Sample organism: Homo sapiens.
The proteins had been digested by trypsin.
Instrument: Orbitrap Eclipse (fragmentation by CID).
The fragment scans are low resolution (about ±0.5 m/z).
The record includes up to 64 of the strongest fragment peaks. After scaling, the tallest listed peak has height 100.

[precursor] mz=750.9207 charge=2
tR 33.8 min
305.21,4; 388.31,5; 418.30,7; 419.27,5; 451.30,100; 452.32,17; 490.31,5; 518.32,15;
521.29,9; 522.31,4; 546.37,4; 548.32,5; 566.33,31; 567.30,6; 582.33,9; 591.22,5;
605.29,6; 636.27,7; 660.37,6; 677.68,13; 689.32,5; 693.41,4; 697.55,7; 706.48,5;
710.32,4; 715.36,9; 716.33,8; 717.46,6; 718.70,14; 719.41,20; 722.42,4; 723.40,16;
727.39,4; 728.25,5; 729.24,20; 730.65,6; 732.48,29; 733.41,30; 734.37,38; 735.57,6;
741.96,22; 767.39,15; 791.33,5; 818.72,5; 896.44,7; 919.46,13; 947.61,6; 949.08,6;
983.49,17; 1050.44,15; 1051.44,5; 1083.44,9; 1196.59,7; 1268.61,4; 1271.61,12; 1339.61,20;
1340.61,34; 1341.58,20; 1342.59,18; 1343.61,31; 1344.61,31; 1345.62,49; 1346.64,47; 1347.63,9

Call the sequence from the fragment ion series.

The 2+ precursor ion, m/z 750.9207, has neutral mass 1499.827 Da.

The y-ion series, read from the C-terminus, with a start of 19.018 (water plus a proton):
y1 451.30: +432.28 = K(+304.21)
y2 582.33: +131.03 = M
y3 710.32: +127.99 = Q
y4 767.39: +57.07 = G
y5 896.44: +129.05 = E
y6 983.49: +87.05 = S
What is left from the last y ion to MH+: 517.34 = a gap that fits G + R, or N + V, after taking off the terminal +304.21 (order open)

Stepping through the b ions from the N-terminus, beginning from a proton (1.007):
b 419.27: +418.26 = a gap consistent with N, or G + G, after taking off the terminal +304.21
b 518.32: +99.05 = V
b 605.29: +86.97 = S
b 734.37: +129.08 = E
b 791.33: +56.96 = G
b 919.46: +128.13 = Q
b 1050.44: +130.98 = M
From the last b ion to the whole peptide (MH+ - H2O): 432.38 = K(+304.21)

Partial sequence: <gap 418.26>VSEGQMK(+304.21).

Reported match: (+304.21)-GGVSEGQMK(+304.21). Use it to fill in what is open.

The gap of 418.26 is (+304.21)-GG, calculated 418.250.
Total: 1499.826 Da calculated, 1499.827 Da from the precursor.

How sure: high, 99%
Marked peaks: 451.30 = y1; 734.37 = b5; 741.96 = prec-H2O^2; 983.49 = y6; 452.32 = y1+i; 1050.44 = b8; 518.32 = b3; 767.39 = y4; 919.46 = b7; 582.33 = y2; 896.44 = y5; 735.57 = b5+i; 605.29 = b4; 791.33 = b6; 706.48 = a5; 490.31 = a3; 419.27 = b2; 1051.44 = b8+i; 710.32 = y3; 693.41 = y3-NH3